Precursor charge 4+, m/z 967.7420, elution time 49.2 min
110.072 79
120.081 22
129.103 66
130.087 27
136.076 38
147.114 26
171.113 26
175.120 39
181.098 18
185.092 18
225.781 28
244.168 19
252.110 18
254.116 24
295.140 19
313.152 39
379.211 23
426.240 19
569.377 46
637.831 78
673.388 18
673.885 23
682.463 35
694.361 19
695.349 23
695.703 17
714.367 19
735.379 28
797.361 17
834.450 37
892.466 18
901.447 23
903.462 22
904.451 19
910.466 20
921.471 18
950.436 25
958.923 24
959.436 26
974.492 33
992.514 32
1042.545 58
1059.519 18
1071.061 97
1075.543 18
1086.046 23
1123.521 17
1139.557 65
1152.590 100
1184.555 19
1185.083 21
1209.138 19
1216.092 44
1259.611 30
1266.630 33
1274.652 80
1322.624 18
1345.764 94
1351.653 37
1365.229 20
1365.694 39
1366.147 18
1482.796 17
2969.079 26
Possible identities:
1. IQHGLDAVSAM(+15.99)PTNLYGPQDNFHPENSHVLPALIR - 0.90
Modified residues: oxidation on M11; Elemental formula: C171H263N49O52S; Calculated mass: 3866.9162 Da; Matched intensity: 56%; Cleavages seen: 15 of 34; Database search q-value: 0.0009; Order taken from the database: I1-H3, G4-A7, P12-N14, P18-F22, P24-V29, P31-I34
Fragment ions:
- 110.072: Imm-H
- 120.081: Imm-F
- 136.076: Imm-Y
- 171.113: int GL
- 175.120: y1
- 295.140: int PTN-H2O
- 313.152: int PTN
- 379.211: b3
- 426.240: int PTNL
- 569.377: y5
- 673.388: y12^2+
- 673.885: y12^2+ isotope
- 682.463: y6
- 695.349: y18^3+
- 714.367: y19^3+
- 735.379: b7
- 834.450: b8
- 903.462: b9-H2O
- 904.451: b9-NH3
- 910.466: y24^3+
- 921.471: b9
- 974.492: b10-H2O
- 992.514: b10
- 1042.545: y18^2+
- 1071.061: y19^2+
- 1139.557: b11
- 1152.590: y20^2+
- 1184.555: b22-H2O^2+
- 1209.138: y21^2+
- 1345.764: y12
- 1366.147: b25-H2O^2+
- 1482.796: y13

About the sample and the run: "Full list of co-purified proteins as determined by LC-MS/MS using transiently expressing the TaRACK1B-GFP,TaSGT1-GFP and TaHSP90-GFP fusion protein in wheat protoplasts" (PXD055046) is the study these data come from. This one is from Triticum aestivum. Digestion was done with trypsin. Fragmentation = HCD.